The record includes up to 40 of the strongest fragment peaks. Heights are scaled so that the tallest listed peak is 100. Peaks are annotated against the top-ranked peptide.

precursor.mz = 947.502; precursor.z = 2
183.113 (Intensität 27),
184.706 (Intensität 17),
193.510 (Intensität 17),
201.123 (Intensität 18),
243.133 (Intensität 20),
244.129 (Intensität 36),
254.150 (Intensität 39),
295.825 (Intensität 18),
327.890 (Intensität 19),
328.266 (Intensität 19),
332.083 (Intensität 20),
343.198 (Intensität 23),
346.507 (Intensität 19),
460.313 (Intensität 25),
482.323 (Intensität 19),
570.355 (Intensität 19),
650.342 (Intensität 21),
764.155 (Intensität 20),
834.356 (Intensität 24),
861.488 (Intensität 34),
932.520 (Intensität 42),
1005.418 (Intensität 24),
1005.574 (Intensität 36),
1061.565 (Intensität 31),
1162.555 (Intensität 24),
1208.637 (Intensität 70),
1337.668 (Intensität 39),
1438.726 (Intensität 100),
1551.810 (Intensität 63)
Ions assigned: 460.313 = y4; 861.488 = y7 +NWT; 932.520 = y8 +A; 1061.565 = y9 +E; 1208.637 = y10 +F; 1337.668 = y11 +E; 1438.726 = y12 +T; 1551.810 = y13 +L; 201.123 = b2 +VT; 343.198 = b4 +AA; 183.113 = b2-H2O; 254.150 = b3-H2O; 244.129 = internal TAA
Best hit: VTAALTEFEANWTSILK
Posterior probability: 99%
Next best: none in contention
Mods: none
Chemical formula: C87H136N20O27
Explained intensity: 62%
Backbone bonds with an ion: 9 of 16

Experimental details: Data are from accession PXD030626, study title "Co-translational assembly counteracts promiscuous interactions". Derived from Saccharomyces cerevisiae. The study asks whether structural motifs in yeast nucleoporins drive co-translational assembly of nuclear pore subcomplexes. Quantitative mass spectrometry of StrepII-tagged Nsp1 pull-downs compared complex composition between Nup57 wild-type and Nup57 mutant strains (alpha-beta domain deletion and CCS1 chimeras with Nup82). Conditions of this sample: material: affinity pull-down eluate. Digestion protease: trypsin. Instrument of acquisition: Orbitrap Fusion Lumos. Multiply charged fragments may be listed at their singly charged m/z, since the data were charge-deconvoluted.